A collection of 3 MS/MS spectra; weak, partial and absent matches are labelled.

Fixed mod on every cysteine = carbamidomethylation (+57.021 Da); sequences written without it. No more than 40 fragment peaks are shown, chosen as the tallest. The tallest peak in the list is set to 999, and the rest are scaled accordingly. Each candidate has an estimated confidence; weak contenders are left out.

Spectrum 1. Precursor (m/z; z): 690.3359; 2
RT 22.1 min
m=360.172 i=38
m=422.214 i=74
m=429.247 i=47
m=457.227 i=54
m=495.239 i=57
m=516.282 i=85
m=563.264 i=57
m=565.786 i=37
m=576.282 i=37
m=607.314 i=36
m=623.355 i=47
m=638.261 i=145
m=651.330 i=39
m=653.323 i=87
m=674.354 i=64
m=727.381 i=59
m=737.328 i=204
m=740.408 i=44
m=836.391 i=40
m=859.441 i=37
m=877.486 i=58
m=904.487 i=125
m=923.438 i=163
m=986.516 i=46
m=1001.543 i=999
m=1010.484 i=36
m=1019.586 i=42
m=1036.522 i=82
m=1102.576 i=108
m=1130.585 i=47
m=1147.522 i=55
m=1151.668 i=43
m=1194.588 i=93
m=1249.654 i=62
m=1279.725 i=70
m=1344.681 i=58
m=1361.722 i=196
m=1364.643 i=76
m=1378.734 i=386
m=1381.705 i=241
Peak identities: 638.261 -> y5, 737.328 -> y6 +V, 836.391 -> y7 +V, 923.438 -> y8 +S, 1036.522 -> y9 +L, 1194.588 -> y11 +GT, 1130.585 -> y11-CH4SO, 653.323 -> y12-NH3 2+
Best hit: GQGTLSVVTM[+15.9949]YHA
Posterior probability: 90%
Lower-ranked matches: GQGTLSVVTMYH[+15.9949]A (confidence 5%)
Molecular formula: C59H94N16O20S
Theoretical neutral mass: 1378.6551 Da
Precursor error: +1.6 ppm
Share of listed intensity explained: 20%
Measured neutral mass: 1378.657 Da
Residues whose order the peaks leave open: G1-Q2, G3-T4, T9-A13

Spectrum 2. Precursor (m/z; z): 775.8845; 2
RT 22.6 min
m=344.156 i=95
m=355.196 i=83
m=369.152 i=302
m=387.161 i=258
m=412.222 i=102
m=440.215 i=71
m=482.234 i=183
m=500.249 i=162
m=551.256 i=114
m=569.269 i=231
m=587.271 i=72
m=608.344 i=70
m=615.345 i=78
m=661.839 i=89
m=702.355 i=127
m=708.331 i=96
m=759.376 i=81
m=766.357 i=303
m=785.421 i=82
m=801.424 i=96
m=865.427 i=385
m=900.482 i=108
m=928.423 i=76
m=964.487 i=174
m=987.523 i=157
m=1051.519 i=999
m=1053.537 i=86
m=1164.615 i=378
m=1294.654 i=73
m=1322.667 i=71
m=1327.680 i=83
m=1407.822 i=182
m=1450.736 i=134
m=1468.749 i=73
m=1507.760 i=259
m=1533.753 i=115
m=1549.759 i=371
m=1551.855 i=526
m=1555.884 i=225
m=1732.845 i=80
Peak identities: 766.357 -> y6, 865.427 -> y7 +V, 964.487 -> y8 +V, 1051.519 -> y9 +S, 1164.615 -> y10 +L, 1322.667 -> y12 +GT, 661.839 -> y12 2+, 1450.736 -> y13 +Q, 387.161 -> b4, 500.249 -> b5 +L, 587.271 -> b6 +S, 785.421 -> b8 +VV, 702.355 -> y6-CH4SO, 801.424 -> y7-CH4SO, 987.523 -> y9-CH4SO, 369.152 -> b4-H2O, 482.234 -> b5-H2O, 569.269 -> b6-H2O
Best hit: [+43.0058]-GQGTLSVVTM[+15.9949]YHAK
Posterior probability: 80%
Lower-ranked matches: none
Measured neutral mass: 1549.754 Da

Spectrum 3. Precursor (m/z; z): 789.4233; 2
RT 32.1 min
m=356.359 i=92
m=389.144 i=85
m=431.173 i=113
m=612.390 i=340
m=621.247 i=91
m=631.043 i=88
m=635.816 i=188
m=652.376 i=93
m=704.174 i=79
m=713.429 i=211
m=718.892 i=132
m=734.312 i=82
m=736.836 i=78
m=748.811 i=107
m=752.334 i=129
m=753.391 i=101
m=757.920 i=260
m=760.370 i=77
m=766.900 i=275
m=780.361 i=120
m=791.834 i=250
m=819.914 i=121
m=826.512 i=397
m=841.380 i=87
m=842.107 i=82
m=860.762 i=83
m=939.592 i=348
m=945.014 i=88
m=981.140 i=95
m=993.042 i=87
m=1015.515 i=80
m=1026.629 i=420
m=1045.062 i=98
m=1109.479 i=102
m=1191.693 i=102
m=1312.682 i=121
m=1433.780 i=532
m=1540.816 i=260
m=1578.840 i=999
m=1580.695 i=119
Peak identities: 612.390 -> y5, 713.429 -> y6 +T, 826.512 -> y7 +I, 939.592 -> y8 +I, 1026.629 -> y9 +S, 1433.780 -> y12 +PM[+15.9949]Y, 389.144 -> b4, 752.334 -> b7 +YSI, 734.312 -> b7-H2O
Best hit: GSPM[+15.9949]YSIITPNILR
Posterior probability: 65%
Lower-ranked matches: GSP[+15.9949]MYSIITPNILR (confidence 35%)
Measured neutral mass: 1576.832 Da

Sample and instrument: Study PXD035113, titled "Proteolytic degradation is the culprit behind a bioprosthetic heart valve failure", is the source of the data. The analysed material came from Homo sapiens. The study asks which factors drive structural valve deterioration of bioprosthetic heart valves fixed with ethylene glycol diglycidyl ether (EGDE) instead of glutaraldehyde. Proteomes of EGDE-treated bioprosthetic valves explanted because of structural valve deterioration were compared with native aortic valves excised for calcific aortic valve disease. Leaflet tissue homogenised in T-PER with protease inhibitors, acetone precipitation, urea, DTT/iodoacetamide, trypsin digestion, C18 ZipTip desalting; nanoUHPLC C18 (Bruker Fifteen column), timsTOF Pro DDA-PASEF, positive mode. Enzymatic digestion was performed using trypsin.